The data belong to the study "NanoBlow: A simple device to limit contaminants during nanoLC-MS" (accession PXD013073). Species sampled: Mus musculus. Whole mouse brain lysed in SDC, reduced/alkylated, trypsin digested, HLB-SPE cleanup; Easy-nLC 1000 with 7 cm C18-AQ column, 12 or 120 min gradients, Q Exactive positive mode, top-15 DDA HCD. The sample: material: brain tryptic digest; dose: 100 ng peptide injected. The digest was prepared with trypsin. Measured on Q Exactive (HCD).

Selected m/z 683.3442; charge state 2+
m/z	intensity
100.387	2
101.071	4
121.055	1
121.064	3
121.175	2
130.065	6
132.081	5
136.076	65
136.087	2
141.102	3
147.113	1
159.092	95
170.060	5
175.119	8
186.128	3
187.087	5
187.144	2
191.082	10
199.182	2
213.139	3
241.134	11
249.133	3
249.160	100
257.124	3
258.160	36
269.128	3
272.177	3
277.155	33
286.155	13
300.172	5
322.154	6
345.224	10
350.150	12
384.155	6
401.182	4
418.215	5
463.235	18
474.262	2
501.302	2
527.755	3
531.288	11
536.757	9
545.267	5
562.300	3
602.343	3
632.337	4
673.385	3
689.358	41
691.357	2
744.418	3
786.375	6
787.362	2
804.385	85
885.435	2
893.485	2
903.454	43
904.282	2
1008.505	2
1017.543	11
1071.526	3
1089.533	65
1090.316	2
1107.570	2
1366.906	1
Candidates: {"YIWVDGTGEGLR": 0.99}
Precursor error: +1.0 ppm | Intensity explained: 82% | Bond coverage: 9 of 11 | Measured neutral mass: 1364.674 Da | Specificity: one end was not made by the enzyme | Residues the ladder does not order: Y1-I2, G10-L11
Identified fragments: 136.076 (imm Y), 159.092 (imm W), 175.119 (y1+), 249.160 (a2+), 258.160 (internal WV-CO), 272.177 (internal IW-CO), 277.155 (b2+), 286.155 (internal WV), 300.172 (internal IW), 345.224 (y3+), 401.182 (internal WVD), 463.235 (b3+), 474.262 (y4+), 531.288 (y5+), 536.757 (y10-NH3++), 545.267 (y10++), 562.300 (b4+), 632.337 (y6+), 689.358 (y7+), 786.375 (y8-H2O+), 787.362 (y8-NH3+), 804.385 (y8+), 885.435 (y9-H2O+), 903.454 (y9+), 1071.526 (y10-H2O+), 1089.533 (y10+)